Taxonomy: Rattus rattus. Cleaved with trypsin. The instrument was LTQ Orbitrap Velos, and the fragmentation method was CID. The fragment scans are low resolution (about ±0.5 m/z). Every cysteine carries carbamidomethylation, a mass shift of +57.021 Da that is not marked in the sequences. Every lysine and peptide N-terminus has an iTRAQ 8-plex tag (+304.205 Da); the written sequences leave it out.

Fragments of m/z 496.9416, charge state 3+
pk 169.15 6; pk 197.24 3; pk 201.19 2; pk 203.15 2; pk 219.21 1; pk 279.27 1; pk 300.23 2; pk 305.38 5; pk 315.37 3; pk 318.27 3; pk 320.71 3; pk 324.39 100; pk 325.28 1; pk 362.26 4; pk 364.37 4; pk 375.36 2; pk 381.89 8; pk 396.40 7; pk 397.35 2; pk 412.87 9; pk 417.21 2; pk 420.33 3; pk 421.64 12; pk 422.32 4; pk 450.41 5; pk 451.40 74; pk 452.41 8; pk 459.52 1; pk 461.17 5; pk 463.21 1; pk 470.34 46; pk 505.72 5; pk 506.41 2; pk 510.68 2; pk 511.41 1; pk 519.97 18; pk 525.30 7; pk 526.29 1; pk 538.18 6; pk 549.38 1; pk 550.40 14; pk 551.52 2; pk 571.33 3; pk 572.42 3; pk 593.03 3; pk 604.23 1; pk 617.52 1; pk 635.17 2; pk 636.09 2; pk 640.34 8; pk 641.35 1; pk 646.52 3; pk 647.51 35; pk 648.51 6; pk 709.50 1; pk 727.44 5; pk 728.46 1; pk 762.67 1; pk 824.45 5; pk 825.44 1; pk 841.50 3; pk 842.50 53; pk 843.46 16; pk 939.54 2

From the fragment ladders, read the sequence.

The 3+ precursor at m/z 496.9416 corresponds to a neutral mass of 1487.803 Da.

y ions: C-terminus first, starting mass water plus a proton (19.018):
y1 451.40: +432.38 = K(+304.21)
y2 550.40: +99.00 = V
y3 647.51: +97.11 = P
Subtract the last y ion from the whole peptide (MH+): 841.30 = a stretch of undetermined residues

In the b series, reading runs from the N-terminus and begins at a proton (1.007):
b1 362.26: +361.25 = G with the terminal +304.21
b2 525.30: +163.04 = Y
b3 640.34: +115.04 = D
b4 727.44: +87.10 = S
b5 842.50: +115.06 = D
b6 939.54: +97.04 = P
Delta (MH+ - H2O - last b): 531.26 = a mass that would fit K(+304.21) + V

Peptide match GYDSDPVK; calc. mass 1487.808 Da.

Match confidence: 0.99
Peaks accounted for:
y3 2+: 324.39
b1: 362.26
b4 2+: 364.37
y4 2+: 381.89
b5-H2O 2+: 412.87
b5 2+: 421.64
y1: 451.40
y1 iso1: 452.41
b6 2+: 470.34
b7 2+: 519.97
b2: 525.30
b2 iso1: 526.29
y2: 550.40
y2 iso1: 551.52
b3: 640.34
b3 iso1: 641.35
y3: 647.51
y3 iso1: 648.51
b4: 727.44
b4 iso1: 728.46
b5-H2O: 824.45
b5-H2O iso1: 825.44
b5: 842.50
b5 iso1: 843.46
b6: 939.54